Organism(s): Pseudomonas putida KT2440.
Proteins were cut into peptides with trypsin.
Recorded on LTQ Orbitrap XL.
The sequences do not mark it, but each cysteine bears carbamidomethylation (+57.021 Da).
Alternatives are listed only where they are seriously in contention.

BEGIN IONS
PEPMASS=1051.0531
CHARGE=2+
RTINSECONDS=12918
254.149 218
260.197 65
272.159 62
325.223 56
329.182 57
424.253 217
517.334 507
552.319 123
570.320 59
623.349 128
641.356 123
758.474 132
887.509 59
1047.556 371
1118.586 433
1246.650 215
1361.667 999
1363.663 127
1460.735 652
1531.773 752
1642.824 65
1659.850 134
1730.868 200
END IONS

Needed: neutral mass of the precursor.
2100.092 Da, from (m/z − 1.00728) × 2.

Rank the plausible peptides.
LGTVAQAVDQACEGAISAVLK (confidence 99%)

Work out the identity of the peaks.
y2 (260.197), y5 (517.334), y8 (758.474), y9 (887.509), y10 (1047.556), y11 (1118.586), y12 (1246.650), y13 (1361.667), y14 (1460.735), y15 (1531.773), y16 (1659.850), y17 (1730.868), b3 (272.159), b6 (570.320), b7 (641.356), y16-17 (1642.824), b3-18 (254.149), b5-18 (424.253), b6-18 (552.319), b7-18 (623.349), internal-GTVA (329.182)

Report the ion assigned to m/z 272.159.
m/z 272.159: b3, the first 3 residues (LGT), charge 1+.

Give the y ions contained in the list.
y2, y5, y8, y9, y10, y11, y12, y13, y14, y15, y16 and y17.